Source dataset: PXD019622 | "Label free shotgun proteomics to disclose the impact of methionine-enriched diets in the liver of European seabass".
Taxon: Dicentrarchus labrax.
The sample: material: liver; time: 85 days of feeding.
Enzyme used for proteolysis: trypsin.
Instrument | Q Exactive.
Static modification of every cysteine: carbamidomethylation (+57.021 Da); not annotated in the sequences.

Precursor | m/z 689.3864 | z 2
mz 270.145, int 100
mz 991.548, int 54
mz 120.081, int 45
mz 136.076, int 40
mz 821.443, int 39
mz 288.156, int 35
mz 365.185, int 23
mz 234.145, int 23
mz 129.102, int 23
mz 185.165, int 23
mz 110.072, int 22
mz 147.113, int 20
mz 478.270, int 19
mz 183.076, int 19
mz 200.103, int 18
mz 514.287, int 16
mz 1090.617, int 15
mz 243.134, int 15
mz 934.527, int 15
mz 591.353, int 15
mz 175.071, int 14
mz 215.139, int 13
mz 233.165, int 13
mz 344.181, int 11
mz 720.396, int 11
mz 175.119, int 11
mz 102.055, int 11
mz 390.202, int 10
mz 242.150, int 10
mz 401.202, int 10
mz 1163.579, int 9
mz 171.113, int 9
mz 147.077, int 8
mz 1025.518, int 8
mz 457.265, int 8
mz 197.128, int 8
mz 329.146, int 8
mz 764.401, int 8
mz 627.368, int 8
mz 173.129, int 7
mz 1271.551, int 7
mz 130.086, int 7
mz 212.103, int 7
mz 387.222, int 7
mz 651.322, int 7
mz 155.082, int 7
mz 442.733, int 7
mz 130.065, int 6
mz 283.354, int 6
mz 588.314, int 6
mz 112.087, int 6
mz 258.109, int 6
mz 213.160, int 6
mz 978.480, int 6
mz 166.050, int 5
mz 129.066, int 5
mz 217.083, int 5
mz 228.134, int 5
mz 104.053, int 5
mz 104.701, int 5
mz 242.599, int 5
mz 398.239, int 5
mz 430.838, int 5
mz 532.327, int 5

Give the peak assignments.
147.113  y1 +K
234.145  y2 +S
365.185  y3 +M
478.270  y4 +L
591.353  y5 +I
720.396  y6 +E
821.443  y7 +T
934.527  y8 +L
991.548  y9 +G
1090.617  y10 +V
175.071  b2 +SS
288.156  b3 +L
387.222  b4 +V
129.102  y1-18
130.086  y1-17
270.145  b3-18
147.077  a2
171.113  int. GL
185.165  int. LV-28
197.128  int. LT-18
213.160  int. LV
215.139  int. LT
243.134  int. EI
344.181  int. LTE
401.202  int. GLTE
457.265  int. LTEI
102.055  immonium E
104.053  immonium M

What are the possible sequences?
SSLVGLTEILMSK
Reliability: confident, 99%
Other contenders: nothing close

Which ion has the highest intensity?
For m/z 270.145, the assignment is b3-18: the first 3 residues (SSL), charge 1+ after loss of water.

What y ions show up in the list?
y1, y2, y3, y4, y5, y6, y7, y8, y9 and y10.